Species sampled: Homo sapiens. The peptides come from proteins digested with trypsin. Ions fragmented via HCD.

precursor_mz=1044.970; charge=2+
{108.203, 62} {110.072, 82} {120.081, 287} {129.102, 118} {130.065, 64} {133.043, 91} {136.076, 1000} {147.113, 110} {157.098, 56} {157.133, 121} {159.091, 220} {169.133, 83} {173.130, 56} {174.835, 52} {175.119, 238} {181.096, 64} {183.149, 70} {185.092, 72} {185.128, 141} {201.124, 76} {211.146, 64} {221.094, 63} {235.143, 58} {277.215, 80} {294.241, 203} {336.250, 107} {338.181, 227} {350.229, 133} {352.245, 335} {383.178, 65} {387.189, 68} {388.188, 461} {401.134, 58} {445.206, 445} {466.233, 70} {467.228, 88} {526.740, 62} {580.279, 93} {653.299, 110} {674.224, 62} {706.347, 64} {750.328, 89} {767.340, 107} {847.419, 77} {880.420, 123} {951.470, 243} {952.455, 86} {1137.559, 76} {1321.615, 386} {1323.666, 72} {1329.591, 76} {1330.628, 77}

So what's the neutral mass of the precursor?
In daltons, 2087.925, from (m/z − 1.00728) × 2.

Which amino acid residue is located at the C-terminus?
R = arginine.

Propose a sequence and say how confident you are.
(-17.03)-QLYGYC(+57.02)PSWALNWEYR
Estimated probability: 99%

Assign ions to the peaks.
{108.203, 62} [?] {110.072, 82} [?] {120.081, 287} [?] {129.102, 118} [?] {130.065, 64} [?] {133.043, 91} [immonium C(cam)] {136.076, 1000} [immonium Y] {147.113, 110} [?] {157.098, 56} [int PS-CO] {157.133, 121} [int AL-CO] {159.091, 220} [immonium W] {169.133, 83} [?] {173.130, 56} [?] {174.835, 52} [?] {175.119, 238} [y1] {181.096, 64} [?] {183.149, 70} [?] {185.092, 72} [int PS] {185.128, 141} [int AL] {201.124, 76} [?] {211.146, 64} [?] {221.094, 63} [?] {235.143, 58} [?] {277.215, 80} [?] {294.241, 203} [?] {336.250, 107} [?] {338.181, 227} [y2] {350.229, 133} [?] {352.245, 335} [?] {383.178, 65} [?] {387.189, 68} [?] {388.188, 461} [b3] {401.134, 58} [?] {445.206, 445} [b4] {466.233, 70} [?] {467.228, 88} [y3] {526.740, 62} [?] {580.279, 93} [?] {653.299, 110} [y4] {674.224, 62} [?] {706.347, 64} [?] {750.328, 89} [y5-NH3] {767.340, 107} [y5] {847.419, 77} [?] {880.420, 123} [y6] {951.470, 243} [y7] {952.455, 86} [?] {1137.559, 76} [y8] {1321.615, 386} [y10] {1323.666, 72} [?] {1329.591, 76} [?] {1330.628, 77} [?]

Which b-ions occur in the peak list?
b3 and b4.